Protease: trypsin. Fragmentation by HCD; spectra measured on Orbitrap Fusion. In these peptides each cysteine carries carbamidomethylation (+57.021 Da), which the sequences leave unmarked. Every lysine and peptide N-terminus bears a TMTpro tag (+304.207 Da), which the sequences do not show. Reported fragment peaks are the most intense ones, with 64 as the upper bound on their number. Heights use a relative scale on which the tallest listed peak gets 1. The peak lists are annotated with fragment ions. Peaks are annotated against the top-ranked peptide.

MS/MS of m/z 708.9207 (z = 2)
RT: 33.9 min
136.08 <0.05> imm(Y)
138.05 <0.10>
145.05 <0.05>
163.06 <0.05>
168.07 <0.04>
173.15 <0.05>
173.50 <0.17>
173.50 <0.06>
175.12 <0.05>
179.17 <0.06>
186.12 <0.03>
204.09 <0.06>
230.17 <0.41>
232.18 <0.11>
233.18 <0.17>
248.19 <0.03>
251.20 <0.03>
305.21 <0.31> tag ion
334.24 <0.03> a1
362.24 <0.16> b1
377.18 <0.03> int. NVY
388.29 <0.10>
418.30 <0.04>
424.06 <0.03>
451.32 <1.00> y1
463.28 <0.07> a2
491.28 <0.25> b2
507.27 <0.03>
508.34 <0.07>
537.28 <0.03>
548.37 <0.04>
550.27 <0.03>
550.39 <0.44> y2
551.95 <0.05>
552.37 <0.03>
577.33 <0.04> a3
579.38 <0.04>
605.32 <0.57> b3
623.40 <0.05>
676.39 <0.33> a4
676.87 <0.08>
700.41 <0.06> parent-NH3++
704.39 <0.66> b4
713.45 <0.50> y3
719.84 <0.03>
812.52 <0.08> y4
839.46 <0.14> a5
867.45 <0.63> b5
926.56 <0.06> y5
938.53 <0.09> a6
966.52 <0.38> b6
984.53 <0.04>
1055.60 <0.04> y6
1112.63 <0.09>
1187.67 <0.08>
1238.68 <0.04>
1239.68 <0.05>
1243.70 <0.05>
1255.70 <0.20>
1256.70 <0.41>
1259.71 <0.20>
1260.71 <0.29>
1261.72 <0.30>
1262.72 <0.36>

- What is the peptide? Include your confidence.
  GENVYVK, probability 99%

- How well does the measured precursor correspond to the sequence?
  Expected m/z 708.9208; deviation -0.1 ppm.

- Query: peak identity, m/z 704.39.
  The peak at m/z 704.39 is assigned to b4, which represents the first 4 residues (GENV), charge 1+.